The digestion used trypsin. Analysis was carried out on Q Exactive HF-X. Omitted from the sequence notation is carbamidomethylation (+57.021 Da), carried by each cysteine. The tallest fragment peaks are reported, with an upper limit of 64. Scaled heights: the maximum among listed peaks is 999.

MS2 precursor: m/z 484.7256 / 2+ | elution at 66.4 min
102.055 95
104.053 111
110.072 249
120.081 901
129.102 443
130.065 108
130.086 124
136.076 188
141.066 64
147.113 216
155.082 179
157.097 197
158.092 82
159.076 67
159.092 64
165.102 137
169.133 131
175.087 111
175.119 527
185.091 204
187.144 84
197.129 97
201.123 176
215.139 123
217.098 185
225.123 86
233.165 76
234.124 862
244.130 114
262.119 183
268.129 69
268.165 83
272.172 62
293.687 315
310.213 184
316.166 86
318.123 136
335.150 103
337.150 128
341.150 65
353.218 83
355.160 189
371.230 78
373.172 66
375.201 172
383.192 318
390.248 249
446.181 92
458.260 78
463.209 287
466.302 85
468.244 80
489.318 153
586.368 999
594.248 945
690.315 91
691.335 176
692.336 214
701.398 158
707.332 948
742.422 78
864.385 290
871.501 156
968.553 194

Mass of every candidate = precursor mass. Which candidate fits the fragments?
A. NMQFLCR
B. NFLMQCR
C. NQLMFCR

NFLMQCR, listed as B.

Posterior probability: 99%
Assignments:
m/z 104.053: imm. M
m/z 120.081: imm. F
m/z 158.092: y(1)-NH3
m/z 175.119: y(1)
m/z 234.124: a(2)
m/z 262.119: b(2)
m/z 318.123: y(2)-NH3
m/z 335.150: y(2)
m/z 375.201: b(3)
m/z 446.181: y(3)-NH3
m/z 463.209: y(3)
m/z 594.248: y(4)
m/z 707.332: y(5)